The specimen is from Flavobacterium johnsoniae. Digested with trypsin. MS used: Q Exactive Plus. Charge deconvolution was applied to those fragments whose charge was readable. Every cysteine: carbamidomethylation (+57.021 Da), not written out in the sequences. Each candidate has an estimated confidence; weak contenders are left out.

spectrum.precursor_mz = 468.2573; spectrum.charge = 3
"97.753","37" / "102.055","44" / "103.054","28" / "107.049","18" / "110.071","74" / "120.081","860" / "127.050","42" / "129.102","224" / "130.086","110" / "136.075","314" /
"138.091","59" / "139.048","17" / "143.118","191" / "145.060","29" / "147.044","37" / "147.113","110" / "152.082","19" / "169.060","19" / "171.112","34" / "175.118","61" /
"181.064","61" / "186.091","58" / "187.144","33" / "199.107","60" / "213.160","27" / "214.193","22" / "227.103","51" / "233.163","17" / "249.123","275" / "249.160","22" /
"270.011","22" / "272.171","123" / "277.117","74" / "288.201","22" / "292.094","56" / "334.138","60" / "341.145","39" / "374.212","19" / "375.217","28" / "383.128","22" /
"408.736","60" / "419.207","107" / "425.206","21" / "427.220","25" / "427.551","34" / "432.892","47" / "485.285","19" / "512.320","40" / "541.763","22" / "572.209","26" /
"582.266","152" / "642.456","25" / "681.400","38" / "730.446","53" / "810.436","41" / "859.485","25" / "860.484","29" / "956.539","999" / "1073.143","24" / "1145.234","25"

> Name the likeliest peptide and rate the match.
FEGIPENIKVEK
Est. probability: 99%

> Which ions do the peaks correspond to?
y8 at 956.539 | immonium F at 120.081 | a2 at 249.123 | y1-H2O at 129.102 | internal-GI-CO at 143.118 | y1-NH3 at 130.086 | y1 at 147.113 | b2 at 277.117 | internal-PE-CO at 199.107 | b3 at 334.138 | y6 at 730.446 | internal-PE at 227.103 | immonium E at 102.055 | internal-PEN at 341.145 | internal-GI at 171.112 | y7 at 859.485

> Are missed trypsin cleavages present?
1, after K9.

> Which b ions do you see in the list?
b2 and b3.

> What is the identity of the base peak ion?
The m/z 956.539 peak is y8, meaning the last 8 residues (PENIKVEK), charge 1+.

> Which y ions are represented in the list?
y1, y6, y7 and y8.